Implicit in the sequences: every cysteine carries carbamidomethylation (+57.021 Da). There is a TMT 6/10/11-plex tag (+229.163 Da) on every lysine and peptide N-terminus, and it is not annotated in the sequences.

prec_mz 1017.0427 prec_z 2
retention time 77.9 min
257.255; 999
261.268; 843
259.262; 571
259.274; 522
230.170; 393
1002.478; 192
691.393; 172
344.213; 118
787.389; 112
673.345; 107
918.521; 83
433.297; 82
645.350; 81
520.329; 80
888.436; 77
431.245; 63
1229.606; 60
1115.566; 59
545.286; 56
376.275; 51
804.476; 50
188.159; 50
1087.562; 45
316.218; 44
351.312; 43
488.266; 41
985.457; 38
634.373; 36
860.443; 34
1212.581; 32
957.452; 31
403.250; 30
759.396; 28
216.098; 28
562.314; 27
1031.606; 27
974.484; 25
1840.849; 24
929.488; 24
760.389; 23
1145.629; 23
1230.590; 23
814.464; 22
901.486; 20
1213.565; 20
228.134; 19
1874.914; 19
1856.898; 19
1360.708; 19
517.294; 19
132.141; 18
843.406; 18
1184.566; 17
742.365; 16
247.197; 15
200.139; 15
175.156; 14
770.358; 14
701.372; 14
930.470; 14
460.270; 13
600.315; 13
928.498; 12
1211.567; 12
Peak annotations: intact tag = 230.170; a1 = 316.218; b1 = 344.213; y1 = 376.275; a2 = 403.250; b2 = 431.245; b4 = 645.350; b5-NH3 = 742.365; b5 = 759.396; y5 = 918.521; b7-NH3 = 985.457; b7 = 1002.478; y6 = 1031.606; a8 = 1087.562; b8 = 1115.566
Sequence: NSVDNDQIRDDRK
Est. probability: 0.85
Chemical formula: C77[13C]8H143N25[15N]2O30
Theoretical neutral mass: 2032.0703 Da
Bonds covered: 7 of 12
Protein match: Uncharacterized protein (MGAL_10B070820, A0A8B6HMP2)
Species: Mytilus galloprovincialis
Order not fixed by the main ion series: V3-D4, D6-Q7, R9-R12

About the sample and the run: Species of origin: Mytilus galloprovincialis. Proteolysis was carried out with trypsin. Acquisition was done on LTQ Orbitrap Elite.